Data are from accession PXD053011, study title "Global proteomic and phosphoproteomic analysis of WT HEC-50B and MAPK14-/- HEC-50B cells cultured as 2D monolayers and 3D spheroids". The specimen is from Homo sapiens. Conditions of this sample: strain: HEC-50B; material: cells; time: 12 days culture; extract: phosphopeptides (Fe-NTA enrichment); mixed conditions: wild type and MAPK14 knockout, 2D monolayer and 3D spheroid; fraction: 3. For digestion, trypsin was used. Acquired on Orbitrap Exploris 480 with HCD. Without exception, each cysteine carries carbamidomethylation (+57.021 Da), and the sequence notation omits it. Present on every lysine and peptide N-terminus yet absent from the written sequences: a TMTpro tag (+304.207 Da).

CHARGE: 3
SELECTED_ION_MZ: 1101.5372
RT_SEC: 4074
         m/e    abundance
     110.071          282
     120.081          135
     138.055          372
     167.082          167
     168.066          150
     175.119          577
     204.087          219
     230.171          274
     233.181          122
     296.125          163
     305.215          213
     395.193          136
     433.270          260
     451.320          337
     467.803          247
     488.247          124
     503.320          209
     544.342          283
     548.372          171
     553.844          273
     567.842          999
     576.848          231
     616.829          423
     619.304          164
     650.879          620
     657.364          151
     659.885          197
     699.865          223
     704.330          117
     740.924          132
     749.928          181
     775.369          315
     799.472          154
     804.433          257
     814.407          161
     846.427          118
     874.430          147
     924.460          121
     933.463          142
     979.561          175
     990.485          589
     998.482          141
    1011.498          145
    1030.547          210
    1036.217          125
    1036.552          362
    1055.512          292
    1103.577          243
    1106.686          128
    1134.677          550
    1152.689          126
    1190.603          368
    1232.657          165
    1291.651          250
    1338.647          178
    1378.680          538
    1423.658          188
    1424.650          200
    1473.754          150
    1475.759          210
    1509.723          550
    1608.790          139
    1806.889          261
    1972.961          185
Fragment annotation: 175.119 y1 | 619.304 y5 | 846.427 y7 | 933.463 y8 | 990.485 y9 | 1103.577 y10 | 1190.603 y11 | 1291.651 y12 | 1378.680 y13 | 1509.723 y14 | 1608.790 y15 | 1806.889 y17 | 433.270 b1 | 1232.657 b5 | 616.829 b5++ | 1972.961 y19-H3PO4 | 467.803 b3-H3PO4++ | 503.320 b4-H3PO4++ | 1134.677 b5-H3PO4 | 567.842 b5-H3PO4++ | 699.865 b7-H3PO4++ | 305.215 whole tag
Proposed sequence: QKS(+79.97)AEPS(+79.97)PTVMSTSLGSNLSELDR 95%
Modifications: phosphorylation on S3 and phosphorylation on S7
Elemental formula: C120[13C]14H228N32[15N]4O53P2S
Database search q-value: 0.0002
Source protein: Paxillin (PXN, P49023)
Order not fixed by the main ion series: K2-E5, P6-S7, P8-T9, N18-L19, S20-D23